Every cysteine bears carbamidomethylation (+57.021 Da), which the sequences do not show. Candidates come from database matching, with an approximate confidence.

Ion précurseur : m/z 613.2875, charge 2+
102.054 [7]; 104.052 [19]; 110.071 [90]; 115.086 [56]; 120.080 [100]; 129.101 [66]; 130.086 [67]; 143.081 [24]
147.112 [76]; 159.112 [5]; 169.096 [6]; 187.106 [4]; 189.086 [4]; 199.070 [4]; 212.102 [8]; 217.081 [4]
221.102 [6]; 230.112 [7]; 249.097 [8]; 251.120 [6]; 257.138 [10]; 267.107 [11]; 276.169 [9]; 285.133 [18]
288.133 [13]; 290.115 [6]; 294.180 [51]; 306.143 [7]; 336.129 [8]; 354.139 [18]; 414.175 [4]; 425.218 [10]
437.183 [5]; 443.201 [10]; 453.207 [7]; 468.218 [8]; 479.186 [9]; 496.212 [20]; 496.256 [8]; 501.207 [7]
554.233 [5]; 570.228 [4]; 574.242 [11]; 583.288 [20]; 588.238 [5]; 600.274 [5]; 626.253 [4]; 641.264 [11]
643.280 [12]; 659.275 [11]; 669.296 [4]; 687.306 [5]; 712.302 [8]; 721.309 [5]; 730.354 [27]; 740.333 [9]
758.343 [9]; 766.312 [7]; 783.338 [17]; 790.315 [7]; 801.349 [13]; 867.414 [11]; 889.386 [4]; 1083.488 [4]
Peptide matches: {"(carb)-VSEHFSAMFK": "99%"}
Modifications: carbamylation on the N-terminus; Formula: C55H80N14O16S; Calculated monoisotopic mass: 1224.5597 Da; Precursor mass error: +0.6 ppm; Cleavages seen: 9 of 9; Protein: Tubulin beta-1 chain (TUBB1, Q9H4B7); Taxon: Homo sapiens; Order not shown by the fragments: none
Fragment matches:
102.054	E immonium
104.052	M immonium
110.071	H immonium
115.086	a1
120.080	F immonium
129.101	y1-H2O
130.086	y1-NH3
143.081	b1
147.112	y1
189.086	internal-SE-CO
199.070	internal-SE-H2O
212.102	b2-H2O
217.081	internal-SE
230.112	b2
249.097	internal-EH-H2O
257.138	internal-HF-CO
267.107	internal-EH
276.169	y2-H2O
285.133	internal-HF
288.133	internal-FSA-H2O
290.115	internal-SAM
294.180	y2
306.143	internal-FSA
336.129	internal-SEH-H2O
354.139	internal-SEH
414.175	internal-EHF
425.218	y3
437.183	internal-FSAM
443.201	internal-HFSA
468.218	a4
496.212	b4
496.256	y4
501.207	internal-SEHF
583.288	y5
643.280	b5
712.302	b6-H2O
730.354	y6
783.338	b7-H2O
801.349	b7
867.414	y7
1083.488	y9

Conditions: Source species: Homo sapiens. Experimental condition: clinical group: histologically normal; time: adult; material: platelets; extract: basic reversed-phase peptide fractionation; method: basic reversed-phase fractionation, LTQ Orbitrap Velos; fraction: 15. Enzymatic digestion was performed using trypsin. Fragmentation = HCD.